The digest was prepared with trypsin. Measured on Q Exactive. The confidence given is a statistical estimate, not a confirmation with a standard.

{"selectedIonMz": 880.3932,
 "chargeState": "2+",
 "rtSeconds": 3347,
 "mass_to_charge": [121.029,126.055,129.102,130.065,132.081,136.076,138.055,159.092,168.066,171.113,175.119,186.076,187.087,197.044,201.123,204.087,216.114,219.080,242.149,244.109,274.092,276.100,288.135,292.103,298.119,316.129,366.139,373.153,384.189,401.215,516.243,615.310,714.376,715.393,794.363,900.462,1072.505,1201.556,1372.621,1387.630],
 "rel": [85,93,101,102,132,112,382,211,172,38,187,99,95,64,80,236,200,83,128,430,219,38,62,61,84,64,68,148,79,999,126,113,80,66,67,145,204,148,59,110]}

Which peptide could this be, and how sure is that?
GWEWEGDWVVDPER
Estimated confidence: 0.99
Runners-up: none

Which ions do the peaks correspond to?
175.119: y1+ +R | 401.215: y3+ +PE | 516.243: y4+ +D | 615.310: y5+ +V | 714.376: y6+ +V | 900.462: y7+ +W | 1072.505: y9+ +GD | 1201.556: y10+ +E | 1387.630: y11+ +W | 244.109: b2+ +GW | 373.153: b3+ +E | 384.189: y3-NH3+ | 216.114: a2+ | 288.135: int. WE-CO | 298.119: int. WE-H2O | 316.129: int. WE | 159.092: immonium W

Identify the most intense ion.
The peak at m/z 401.215 is y3+: the last 3 residues (PER), charge 1+.

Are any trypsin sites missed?
Count: 0.

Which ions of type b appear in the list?
b2 and b3.

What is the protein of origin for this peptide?
Myoferlin (Myof, Q69ZN7), residues 891 to 904.